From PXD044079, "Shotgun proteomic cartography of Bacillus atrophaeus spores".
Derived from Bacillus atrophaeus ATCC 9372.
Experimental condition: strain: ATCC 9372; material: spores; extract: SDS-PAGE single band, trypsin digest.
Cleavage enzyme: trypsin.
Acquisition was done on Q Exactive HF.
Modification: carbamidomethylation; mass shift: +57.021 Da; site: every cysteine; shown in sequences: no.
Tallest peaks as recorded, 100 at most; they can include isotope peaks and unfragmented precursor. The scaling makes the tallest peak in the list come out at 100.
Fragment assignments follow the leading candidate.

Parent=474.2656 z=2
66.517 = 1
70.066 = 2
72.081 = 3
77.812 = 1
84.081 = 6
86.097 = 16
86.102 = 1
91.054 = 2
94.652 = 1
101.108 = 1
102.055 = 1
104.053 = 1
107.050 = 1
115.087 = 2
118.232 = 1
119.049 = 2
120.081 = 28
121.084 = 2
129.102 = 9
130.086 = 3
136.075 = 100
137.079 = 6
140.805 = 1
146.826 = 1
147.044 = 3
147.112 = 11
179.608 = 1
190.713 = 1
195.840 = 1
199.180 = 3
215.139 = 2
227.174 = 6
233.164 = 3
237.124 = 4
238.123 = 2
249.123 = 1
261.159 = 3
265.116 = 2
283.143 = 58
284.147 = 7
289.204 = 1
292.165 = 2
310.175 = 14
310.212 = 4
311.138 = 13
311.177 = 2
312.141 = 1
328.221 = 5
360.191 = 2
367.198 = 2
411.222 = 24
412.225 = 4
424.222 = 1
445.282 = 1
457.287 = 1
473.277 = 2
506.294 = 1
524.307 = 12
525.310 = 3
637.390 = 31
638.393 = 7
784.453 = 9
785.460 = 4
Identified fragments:
136.08 → immonium Y
283.14 → a2
637.39 → y5
120.08 → immonium F
411.22 → y3
86.10 → immonium L/I
310.18 → y2
311.14 → b2
524.31 → y4
147.11 → y1
129.10 → y1-H2O
784.45 → y6
638.39 → y5 iso1
284.15 → a2 iso1
137.08 → immonium Y iso1
227.17 → int. LI
84.08 → immonium K-NH3
328.22 → int. LIT
237.12 → int. TY-CO
310.21 → int. LIT-H2O
785.46 → y6 iso1
412.23 → y3 iso1
199.18 → int. LI-CO
130.09 → y1-NH3
261.16 → int. FL
233.16 → int. FL-CO
525.31 → y4 iso1
265.12 → int. TY
311.18 → y2 iso1
292.17 → y2-H2O
215.14 → int. IT
121.08 → immonium F iso1
312.14 → b2 iso1
506.29 → y4-H2O
101.11 → immonium K
424.22 → b3
Peptide candidates:
#1 YFLITYK, 99%
Molecular formula: C49H70N8O11 | Protein: Tyrosine--tRNA ligase (tyrS, A0ABM5LZV2) | Residues: 416-422 | Organism: Bacillus atrophaeus